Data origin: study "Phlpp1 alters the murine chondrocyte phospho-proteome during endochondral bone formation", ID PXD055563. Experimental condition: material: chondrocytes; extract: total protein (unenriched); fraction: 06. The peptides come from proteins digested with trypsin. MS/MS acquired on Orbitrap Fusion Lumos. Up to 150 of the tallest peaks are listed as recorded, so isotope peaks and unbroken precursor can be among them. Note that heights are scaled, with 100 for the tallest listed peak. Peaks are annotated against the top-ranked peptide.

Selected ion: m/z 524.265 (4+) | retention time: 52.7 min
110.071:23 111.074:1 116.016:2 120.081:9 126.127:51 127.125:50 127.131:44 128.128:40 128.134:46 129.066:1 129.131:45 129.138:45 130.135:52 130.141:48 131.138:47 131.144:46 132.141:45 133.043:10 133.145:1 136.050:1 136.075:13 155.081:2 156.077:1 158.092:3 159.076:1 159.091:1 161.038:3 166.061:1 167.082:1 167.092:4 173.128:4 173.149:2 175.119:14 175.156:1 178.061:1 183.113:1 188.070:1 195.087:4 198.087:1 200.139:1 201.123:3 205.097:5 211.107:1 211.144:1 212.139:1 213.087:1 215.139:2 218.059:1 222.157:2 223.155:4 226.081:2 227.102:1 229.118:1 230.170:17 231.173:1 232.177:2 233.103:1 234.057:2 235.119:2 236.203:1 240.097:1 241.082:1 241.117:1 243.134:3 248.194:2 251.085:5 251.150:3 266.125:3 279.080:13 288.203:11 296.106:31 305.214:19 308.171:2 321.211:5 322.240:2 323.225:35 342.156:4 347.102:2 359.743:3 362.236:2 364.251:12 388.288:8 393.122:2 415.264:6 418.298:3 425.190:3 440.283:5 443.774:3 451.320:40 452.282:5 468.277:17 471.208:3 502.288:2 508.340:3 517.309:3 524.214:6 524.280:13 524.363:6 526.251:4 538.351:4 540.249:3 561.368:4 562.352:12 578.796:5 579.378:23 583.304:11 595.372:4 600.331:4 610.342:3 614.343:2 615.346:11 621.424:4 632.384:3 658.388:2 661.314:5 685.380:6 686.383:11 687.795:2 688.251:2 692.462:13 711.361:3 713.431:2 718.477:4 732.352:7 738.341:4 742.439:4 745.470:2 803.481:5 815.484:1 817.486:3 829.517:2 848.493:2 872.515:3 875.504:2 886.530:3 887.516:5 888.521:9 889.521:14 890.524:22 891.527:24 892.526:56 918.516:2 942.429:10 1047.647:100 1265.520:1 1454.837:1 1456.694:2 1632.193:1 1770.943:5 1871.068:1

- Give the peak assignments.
  451.320 is y1 +K(tmtpro) | 579.378 is y2 +Q | 692.462 is y3 +I | 829.517 is y4 +H | 415.264 is y4^2 | 443.774 is y5^2 +G | 517.309 is y6^2 +F | 610.342 is y8^2 +GE | 1265.520 is b8 | 561.368 is y2-H2O | 562.352 is y2-NH3 | 110.071 is imm H | 120.081 is imm F | 133.043 is imm C(cam) | 136.075 is imm Y | 305.214 is tag ion | 126.127 is reporter ion | 127.125 is reporter ion | 127.131 is reporter ion | 128.128 is reporter ion | 128.134 is reporter ion | 129.131 is reporter ion | 129.138 is reporter ion | 130.135 is reporter ion | 130.141 is reporter ion | 131.138 is reporter ion | 131.144 is reporter ion | 132.141 is reporter ion | 133.145 is reporter ion | 111.074 is imm H isotope

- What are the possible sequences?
  (tmtpro)-C(cam)YSC(cam)GEFGHIQK(tmtpro) (prob. 95%)

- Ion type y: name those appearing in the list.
  y1, y2, y3, y4, y5, y6 and y8.

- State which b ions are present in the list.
  b8.